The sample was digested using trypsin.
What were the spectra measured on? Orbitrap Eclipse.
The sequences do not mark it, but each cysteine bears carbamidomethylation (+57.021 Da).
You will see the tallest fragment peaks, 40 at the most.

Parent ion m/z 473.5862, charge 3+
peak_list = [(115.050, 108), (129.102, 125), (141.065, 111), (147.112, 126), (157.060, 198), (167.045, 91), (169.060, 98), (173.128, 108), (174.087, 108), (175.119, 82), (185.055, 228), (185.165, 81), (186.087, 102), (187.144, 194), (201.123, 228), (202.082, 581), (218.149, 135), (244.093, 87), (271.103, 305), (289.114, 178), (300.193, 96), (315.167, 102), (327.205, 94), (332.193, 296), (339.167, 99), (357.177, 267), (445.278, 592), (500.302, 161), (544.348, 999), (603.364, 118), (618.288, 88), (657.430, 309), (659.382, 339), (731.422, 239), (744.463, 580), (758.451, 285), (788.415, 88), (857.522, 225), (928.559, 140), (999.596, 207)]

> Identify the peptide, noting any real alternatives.
1) ANSM(+15.99)AAVVDQIRK (99%)

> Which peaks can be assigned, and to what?
ion	m/z
y(4)+	544.348
y(5)+	659.382
y(6)+	758.451
int. DQI	357.177
y(7)+	857.522
y(9)+	999.596
y(9)++	500.302
y(8)+	928.559
y(1)+	147.112
y(1)-H2O+	129.102
b(2)+	186.087
b(2)-NH3+	169.060
Further peaks fit a co-eluting peptide: SNSLVLNAK/2 at m/z 473.27, with b(2)+ 202.082, y(2)+ 218.149, b(3)+ 289.114, y(3)+ 332.193, y(4)+ 445.278, y(6)+ 657.430, y(7)+ 744.463